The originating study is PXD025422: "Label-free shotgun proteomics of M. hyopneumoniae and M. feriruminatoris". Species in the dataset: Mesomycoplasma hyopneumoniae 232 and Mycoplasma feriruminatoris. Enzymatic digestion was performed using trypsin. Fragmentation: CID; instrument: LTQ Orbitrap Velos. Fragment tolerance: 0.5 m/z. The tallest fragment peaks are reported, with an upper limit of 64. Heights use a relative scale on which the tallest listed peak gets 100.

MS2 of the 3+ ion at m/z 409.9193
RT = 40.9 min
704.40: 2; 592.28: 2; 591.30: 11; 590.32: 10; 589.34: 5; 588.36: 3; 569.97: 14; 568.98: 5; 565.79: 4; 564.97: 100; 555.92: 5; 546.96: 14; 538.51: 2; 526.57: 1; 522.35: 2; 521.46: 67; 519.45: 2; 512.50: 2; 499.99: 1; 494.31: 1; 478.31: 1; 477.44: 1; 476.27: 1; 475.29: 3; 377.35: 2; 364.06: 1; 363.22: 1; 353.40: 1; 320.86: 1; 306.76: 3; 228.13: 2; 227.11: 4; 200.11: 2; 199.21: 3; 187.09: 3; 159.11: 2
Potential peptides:
1. VSSRPILLNTK - secure
PTMs: none | Bond coverage: 4 of 10 | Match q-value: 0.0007 | Organism: Mesomycoplasma hyopneumoniae | Neutral mass: 1226.736 Da
Peak identities: 475.29 (y4); 588.36 (y5); 521.46 (y9^2+); 564.97 (y10^2+); 187.09 (b2); 377.35 (b7^2+); 555.92 (y10-18^2+)